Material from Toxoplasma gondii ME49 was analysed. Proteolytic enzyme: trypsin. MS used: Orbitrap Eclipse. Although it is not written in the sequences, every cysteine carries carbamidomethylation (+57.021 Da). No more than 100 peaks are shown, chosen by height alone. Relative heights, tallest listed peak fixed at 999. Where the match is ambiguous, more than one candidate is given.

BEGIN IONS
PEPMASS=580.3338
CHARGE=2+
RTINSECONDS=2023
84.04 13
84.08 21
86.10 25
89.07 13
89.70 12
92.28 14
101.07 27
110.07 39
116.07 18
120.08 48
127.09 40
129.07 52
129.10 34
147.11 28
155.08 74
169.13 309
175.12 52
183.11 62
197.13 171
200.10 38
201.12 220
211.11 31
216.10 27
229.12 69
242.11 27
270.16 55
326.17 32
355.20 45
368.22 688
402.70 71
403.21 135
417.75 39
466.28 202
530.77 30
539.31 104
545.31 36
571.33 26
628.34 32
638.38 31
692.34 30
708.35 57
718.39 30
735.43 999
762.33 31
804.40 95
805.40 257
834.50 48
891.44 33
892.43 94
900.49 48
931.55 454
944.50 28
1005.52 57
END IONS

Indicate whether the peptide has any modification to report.
No reportable modification.

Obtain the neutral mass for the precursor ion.
Neutral mass = 2 × (m/z − 1.00728) = 1158.653 Da.

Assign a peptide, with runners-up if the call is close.
EVPVPVHVQR
Estimated confidence: confident

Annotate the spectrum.
imm E-18 84.04 | imm Q 101.07 | imm H 110.07 | int VP-28 169.13 | y(1) 175.12 | int VP 197.13 | a(2) 201.12 | b(2)-18 211.11 | b(2) 229.12 | b(3) 326.17 | y(6)^2 368.22 | y(7)^2 417.75 | y(8)^2 466.28 | y(4) 539.31 | p-18^2 571.33 | y(5) 638.38 | y(6)-17 718.39 | y(6) 735.43 | y(7) 834.50 | y(8) 931.55

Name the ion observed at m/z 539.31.
Peak at m/z 539.31, assigned y(4): the last 4 residues (HVQR), charge 1+.

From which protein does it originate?
Alveolin domain containing intermediate filament IMC4 (ALV4, A0A125YPZ0), residues 274 to 283.